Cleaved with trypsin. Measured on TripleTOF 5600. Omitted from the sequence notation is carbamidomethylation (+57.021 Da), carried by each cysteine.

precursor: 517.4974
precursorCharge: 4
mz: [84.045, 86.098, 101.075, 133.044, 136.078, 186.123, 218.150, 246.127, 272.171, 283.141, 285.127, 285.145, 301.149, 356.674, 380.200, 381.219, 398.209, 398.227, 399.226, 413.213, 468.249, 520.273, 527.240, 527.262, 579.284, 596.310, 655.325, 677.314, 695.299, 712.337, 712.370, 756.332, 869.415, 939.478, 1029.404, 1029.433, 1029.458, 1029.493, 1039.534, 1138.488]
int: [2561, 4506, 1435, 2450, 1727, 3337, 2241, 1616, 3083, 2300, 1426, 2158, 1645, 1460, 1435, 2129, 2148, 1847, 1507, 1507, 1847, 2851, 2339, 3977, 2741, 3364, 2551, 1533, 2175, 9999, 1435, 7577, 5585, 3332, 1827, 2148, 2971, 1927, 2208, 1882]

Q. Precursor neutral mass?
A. That works out to 2065.960 Da: (m/z − 1.00728) × 4.

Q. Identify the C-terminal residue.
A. Lysine, written K.

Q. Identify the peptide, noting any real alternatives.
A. HFIEQGINVCLCQSYAK (prob. 99%)

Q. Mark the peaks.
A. 712.337 is b6, 756.332 is y6, 869.415 is y7, 86.098 is L/I immonium, 527.262 is b4, 596.310 is y5, 939.478 is b8, 1029.458 is y8, 579.284 is y5-NH3, 84.045 is E-H2O immonium, 655.325 is b5, 133.044 is C(cam) immonium, 218.150 is y2, 381.219 is y3, 468.249 is y4, 136.078 is Y immonium, 413.213 is b7²⁺, 356.674 is b6²⁺